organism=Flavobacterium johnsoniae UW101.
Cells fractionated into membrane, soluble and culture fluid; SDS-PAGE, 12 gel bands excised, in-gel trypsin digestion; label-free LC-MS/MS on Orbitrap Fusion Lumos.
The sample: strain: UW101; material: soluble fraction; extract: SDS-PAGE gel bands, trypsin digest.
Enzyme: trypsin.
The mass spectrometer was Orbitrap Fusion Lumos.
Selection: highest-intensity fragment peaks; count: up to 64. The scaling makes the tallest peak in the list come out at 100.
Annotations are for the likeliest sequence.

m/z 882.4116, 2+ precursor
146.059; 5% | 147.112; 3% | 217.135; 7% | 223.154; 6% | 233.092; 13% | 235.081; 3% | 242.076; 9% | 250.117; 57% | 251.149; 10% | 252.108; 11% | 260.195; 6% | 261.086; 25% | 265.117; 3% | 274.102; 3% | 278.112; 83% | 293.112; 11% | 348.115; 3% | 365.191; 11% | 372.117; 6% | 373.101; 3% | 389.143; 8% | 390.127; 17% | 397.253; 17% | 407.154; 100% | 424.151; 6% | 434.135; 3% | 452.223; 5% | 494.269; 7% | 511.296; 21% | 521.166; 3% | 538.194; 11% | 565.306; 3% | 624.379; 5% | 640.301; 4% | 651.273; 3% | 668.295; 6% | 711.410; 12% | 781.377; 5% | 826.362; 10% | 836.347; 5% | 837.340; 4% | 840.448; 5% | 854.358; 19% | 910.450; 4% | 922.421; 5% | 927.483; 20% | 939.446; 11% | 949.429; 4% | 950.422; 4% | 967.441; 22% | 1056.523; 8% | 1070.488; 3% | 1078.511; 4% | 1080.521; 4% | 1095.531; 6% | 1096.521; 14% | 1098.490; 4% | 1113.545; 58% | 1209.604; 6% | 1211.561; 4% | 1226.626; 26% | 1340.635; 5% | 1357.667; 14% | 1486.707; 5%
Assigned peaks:
| m/z | ion |
|---|---|
| 147.112 | y1 |
| 260.195 | y2 |
| 397.253 | y3 |
| 511.296 | y4 |
| 624.379 | y5 |
| 711.410 | y6 |
| 840.448 | y7 |
| 927.483 | y8 |
| 1056.523 | y9 |
| 1113.545 | y10 |
| 1226.626 | y11 |
| 1357.667 | y12 |
| 1486.707 | y13 |
| 278.112 | b2 |
| 407.154 | b3 |
| 538.194 | b4 |
| 651.273 | b5 |
| 837.340 | b7 |
| 494.269 | y4-17 |
| 910.450 | y8-17 |
| 1095.531 | y10-18 |
| 1096.521 | y10-17 |
| 1209.604 | y11-17 |
| 1340.635 | y12-17 |
| 261.086 | b2-17 |
| 389.143 | b3-18 |
| 390.127 | b3-17 |
| 521.166 | b4-17 |
| 250.117 | a2 |
| 223.154 | HI-28 internal |
| 251.149 | HI internal |
| 252.108 | NH internal |
| 265.117 | YE-28 internal |
| 274.102 | GES internal |
| 293.112 | YE internal |
| 365.191 | INH internal |
| 424.151 | YEM internal |
| 452.223 | SINH internal |
Assignment: NYEMIGESESINHIK
Conf.: very strong, 99%
Molecular formula: C75H118N20O27S
Monoisotopic mass: 1762.8196 Da
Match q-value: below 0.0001
From protein: Two component, sigma54 specific, transcriptional regulator, Fis family (Fjoh_5047, A5F9S0)
Species: Flavobacterium johnsoniae
Measured neutral mass: 1762.809 Da